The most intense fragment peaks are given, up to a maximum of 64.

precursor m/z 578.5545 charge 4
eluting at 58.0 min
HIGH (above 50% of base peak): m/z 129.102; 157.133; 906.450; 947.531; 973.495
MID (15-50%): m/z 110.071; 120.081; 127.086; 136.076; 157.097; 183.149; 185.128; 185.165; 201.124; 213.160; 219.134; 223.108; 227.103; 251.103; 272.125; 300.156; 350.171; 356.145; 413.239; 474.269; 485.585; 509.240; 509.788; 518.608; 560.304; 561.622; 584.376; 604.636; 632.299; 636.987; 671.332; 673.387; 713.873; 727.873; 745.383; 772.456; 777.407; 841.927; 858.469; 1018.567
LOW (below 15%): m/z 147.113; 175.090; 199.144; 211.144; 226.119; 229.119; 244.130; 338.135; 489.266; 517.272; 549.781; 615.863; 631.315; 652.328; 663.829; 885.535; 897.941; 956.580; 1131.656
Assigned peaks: 219.134 y(2), 549.781 b(9)^2, 671.332 b(11)^2, 727.873 b(12)^2, 485.585 b(12)^3, 777.407 b(13)^2, 518.608 b(13)^3, 841.927 b(14)^2, 561.622 b(14)^3, 906.450 b(15)^2, 604.636 b(15)^3, 636.987 b(16)^3, 201.124 y(2)-18, 897.941 b(15)-17^2, 338.135 internal EEP-18, 356.145 internal EEP, 110.071 imm. H
Best match: KHQDQRPAHWGLVEEPLALS [fairly confident]
Modifications: none
Calculated monoisotopic mass: 2310.1869 Da
Mass error: +0.9 ppm
Share of listed intensity explained: 30%
Backbone bonds with an ion: 8 of 19

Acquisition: Proteolysis was carried out with trypsin. The peptide ions were fragmented by HCD; the mass spectrometer was Orbitrap Exploris 480.